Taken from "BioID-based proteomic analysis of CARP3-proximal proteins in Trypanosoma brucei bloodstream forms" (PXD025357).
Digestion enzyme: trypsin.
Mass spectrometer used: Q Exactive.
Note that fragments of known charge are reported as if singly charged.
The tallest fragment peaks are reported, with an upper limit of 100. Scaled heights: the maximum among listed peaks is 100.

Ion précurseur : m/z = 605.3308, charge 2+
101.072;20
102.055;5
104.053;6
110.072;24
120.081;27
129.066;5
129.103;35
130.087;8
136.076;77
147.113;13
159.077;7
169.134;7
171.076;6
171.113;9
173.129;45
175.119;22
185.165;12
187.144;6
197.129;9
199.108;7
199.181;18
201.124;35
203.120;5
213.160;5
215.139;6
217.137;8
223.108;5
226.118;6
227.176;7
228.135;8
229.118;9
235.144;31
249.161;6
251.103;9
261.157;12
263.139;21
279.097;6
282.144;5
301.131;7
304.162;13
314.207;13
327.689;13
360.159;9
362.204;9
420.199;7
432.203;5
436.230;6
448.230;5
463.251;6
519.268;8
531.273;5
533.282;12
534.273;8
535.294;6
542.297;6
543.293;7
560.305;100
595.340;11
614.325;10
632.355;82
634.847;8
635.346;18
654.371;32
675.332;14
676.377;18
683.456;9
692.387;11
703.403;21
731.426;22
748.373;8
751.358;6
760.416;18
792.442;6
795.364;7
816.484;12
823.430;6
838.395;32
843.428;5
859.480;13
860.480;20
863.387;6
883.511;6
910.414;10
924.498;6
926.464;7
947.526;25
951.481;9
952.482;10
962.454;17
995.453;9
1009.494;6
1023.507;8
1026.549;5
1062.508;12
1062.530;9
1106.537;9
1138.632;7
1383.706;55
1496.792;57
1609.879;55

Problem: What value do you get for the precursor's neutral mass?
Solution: 1208.647 Da, from (m/z − 1.00728) × 2.

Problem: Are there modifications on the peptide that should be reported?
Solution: Negative.

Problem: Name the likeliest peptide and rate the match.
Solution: YVMLAPSSTLK, 0.99

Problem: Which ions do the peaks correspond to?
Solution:
632.355  y6
136.076  Y immonium
129.103  y1-H2O
235.144  a2
947.526  y9
703.403  y7
263.139  b2
147.113  y1
816.484  y8
130.087  y1-NH3
104.053  M immonium

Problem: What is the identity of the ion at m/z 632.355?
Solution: The signal at m/z 632.355 is annotated y6: the last 6 residues (PSSTLK), charge 1+.

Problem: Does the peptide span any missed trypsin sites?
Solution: No, none.

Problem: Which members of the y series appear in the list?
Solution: y1, y6, y7, y8 and y9.

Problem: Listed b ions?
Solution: b2.